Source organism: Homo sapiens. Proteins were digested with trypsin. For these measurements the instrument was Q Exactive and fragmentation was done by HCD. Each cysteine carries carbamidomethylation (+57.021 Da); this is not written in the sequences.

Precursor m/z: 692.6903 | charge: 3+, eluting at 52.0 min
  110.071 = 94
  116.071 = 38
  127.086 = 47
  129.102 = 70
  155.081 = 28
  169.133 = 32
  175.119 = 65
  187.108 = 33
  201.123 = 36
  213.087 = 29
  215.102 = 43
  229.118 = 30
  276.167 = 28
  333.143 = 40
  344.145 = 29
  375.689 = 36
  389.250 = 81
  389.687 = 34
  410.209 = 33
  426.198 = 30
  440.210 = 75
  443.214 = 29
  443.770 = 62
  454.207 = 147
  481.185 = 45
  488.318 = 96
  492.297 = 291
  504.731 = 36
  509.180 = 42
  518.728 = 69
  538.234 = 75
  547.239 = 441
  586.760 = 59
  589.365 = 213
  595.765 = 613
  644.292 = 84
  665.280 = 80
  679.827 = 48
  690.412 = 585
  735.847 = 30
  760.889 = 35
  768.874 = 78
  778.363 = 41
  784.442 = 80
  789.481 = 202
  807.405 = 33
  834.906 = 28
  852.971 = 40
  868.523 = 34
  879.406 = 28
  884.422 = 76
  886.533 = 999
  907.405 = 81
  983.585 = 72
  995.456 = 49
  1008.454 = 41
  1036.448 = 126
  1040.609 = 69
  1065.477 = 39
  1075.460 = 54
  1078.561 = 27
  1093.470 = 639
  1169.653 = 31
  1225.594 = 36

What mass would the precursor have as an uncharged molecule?
In daltons, 2075.049, from (m/z − 1.00728) × 3.

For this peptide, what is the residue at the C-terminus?
R, arginine.

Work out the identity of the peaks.
175.119 y1 +R, 276.167 y2 +T, 389.250 y3 +L, 488.318 y4 +V, 589.365 y5 +T, 690.412 y6 +T, 789.481 y7 +V, 886.533 y8 +P, 443.770 y8^2, 983.585 y9 +P, 492.297 y9^2, 1040.609 y10 +G, 1169.653 y11 +E, 868.523 y8-H2O, 127.086 internal GP-CO, 155.081 internal GP, 201.123 internal VT, 229.118 internal DL

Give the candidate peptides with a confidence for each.
1) CDLYLLEEGPPVTTVLTR (probable)

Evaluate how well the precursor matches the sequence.
The calculated m/z equals 692.6942; accordingly, the error equals -5.7 ppm.